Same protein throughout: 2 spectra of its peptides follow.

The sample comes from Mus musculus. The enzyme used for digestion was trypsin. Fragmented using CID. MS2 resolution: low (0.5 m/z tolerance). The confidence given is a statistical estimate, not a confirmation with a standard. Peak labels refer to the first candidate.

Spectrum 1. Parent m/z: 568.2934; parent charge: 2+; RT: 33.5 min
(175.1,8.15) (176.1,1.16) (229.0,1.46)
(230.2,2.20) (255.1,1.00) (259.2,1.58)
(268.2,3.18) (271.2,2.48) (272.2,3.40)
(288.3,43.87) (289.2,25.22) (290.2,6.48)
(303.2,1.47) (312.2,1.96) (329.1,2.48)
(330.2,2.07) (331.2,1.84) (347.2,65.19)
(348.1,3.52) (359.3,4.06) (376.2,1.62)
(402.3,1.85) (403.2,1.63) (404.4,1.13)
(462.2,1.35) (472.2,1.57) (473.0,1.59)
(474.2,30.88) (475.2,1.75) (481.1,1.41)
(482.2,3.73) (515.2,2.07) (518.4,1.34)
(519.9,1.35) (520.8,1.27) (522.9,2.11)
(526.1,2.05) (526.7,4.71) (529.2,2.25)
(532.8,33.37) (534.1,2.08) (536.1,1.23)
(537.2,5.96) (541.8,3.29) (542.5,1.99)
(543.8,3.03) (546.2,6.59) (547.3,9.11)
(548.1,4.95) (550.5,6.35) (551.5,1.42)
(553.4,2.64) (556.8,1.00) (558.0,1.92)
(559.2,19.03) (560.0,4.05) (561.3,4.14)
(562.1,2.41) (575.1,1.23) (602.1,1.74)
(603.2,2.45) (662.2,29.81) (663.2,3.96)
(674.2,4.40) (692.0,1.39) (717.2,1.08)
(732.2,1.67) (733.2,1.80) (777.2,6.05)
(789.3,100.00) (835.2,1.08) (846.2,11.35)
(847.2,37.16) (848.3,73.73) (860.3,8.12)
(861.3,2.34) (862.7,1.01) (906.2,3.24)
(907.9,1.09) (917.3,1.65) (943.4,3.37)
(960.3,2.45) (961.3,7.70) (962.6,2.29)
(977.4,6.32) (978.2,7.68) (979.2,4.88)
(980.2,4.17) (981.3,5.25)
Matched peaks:
175.1 y1 +R
347.2 y3 +AT
288.3 y5²⁺ +LD
662.2 y6 +S
474.2 b2 +(tmt)-ED
561.3 b3 +S
789.3 b5 +LD
860.3 b6 +A
961.3 b7 +T
329.1 y3-H2O
943.4 b7-H2O
559.2 p-H2O²⁺
475.2 b2 13C
663.2 y6 13C
861.3 b6 13C
Suggested sequence: (tmt)-EDSLDATR
Assignment confidence: 99%

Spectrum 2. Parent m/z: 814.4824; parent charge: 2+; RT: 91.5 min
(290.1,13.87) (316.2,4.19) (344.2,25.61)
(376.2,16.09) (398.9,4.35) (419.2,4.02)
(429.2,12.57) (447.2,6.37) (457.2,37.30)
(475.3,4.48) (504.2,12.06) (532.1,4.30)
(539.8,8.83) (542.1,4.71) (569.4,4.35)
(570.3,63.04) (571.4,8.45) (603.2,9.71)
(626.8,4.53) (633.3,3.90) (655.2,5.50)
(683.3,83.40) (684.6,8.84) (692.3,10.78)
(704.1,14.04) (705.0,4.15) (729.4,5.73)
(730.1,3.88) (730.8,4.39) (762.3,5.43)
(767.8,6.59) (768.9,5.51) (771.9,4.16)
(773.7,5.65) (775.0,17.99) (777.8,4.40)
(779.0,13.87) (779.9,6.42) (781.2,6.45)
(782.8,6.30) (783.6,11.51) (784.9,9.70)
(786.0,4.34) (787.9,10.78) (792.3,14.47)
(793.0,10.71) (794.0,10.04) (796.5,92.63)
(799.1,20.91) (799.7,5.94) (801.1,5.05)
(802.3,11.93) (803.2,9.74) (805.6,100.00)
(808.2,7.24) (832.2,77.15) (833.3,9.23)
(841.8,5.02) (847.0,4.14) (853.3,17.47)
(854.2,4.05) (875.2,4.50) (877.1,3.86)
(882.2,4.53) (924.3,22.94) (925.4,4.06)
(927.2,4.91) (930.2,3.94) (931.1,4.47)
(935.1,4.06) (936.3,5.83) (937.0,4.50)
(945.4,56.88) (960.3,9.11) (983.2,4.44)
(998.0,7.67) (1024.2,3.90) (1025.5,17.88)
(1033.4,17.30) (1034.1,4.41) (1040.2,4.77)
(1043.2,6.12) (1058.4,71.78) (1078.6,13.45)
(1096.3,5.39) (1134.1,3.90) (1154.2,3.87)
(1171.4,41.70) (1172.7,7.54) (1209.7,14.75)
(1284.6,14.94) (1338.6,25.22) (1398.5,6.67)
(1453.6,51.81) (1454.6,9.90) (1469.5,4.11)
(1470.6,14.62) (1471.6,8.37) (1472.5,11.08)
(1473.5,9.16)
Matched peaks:
290.1 y2 +DR
419.2 y3 +E
532.1 y4 +I
603.2 y5 +A
704.1 y6 +T
775.0 y7 +A
832.2 y8 +G
945.4 y9 +L
1058.4 y10 +L
1171.4 y11 +L
1284.6 y12 +L
344.2 b1 +(tmt)-N
457.2 b2 +L
570.3 b3 +L
683.3 b4 +L
796.5 b5 +L
853.3 b6 +G
924.3 b7 +A
1025.5 b8 +T
1209.7 b10 +AI
1338.6 b11 +E
1453.6 b12 +D
1078.6 b9-H2O
429.2 a2
542.1 a3
655.2 a4
805.6 p-H2O²⁺
571.4 b3 13C
705.0 y6 13C
833.3 y8 13C
854.2 b6 13C
925.4 b7 13C
1454.6 b12 13C
Suggested sequence: (tmt)-NLLLLGATAIEDR
Assignment confidence: 99%

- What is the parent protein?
  Phospholipid-transporting ATPase IB (Atp8a2, P98200).

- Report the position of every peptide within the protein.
  NLLLLGATAIEDR (630-642), EDSLDATR (693-700).

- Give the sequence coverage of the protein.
  Residue count: 21 covered of 1148 total (2%).